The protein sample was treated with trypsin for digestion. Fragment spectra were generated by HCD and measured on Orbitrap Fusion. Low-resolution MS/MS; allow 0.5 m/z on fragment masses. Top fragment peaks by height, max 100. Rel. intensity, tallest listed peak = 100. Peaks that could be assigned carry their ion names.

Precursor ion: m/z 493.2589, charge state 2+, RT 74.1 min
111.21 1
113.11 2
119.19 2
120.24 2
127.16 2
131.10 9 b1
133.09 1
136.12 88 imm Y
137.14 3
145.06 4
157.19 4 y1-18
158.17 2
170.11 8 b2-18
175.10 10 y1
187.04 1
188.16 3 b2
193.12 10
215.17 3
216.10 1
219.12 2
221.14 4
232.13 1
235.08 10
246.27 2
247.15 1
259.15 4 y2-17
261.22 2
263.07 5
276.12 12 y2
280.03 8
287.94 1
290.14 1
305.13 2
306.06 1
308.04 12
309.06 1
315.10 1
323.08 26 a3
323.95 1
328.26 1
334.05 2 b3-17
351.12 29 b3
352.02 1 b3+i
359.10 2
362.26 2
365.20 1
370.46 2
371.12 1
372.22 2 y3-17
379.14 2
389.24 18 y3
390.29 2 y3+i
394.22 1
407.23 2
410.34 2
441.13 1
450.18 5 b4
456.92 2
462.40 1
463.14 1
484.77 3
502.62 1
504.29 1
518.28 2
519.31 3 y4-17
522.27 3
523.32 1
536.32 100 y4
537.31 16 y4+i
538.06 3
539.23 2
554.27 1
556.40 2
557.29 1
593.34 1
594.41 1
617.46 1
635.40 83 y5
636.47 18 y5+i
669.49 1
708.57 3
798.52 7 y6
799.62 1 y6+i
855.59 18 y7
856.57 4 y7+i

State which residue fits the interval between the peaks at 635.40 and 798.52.
Spacing 163.12 -> tyrosine (Y), residue mass 163.06.

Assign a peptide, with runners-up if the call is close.
[+43.0058]-SGYVFLTR, fairly high, 90%

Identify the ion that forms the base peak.
For m/z 536.32, the assignment is y4: the last 4 residues (FLTR), charge 1+.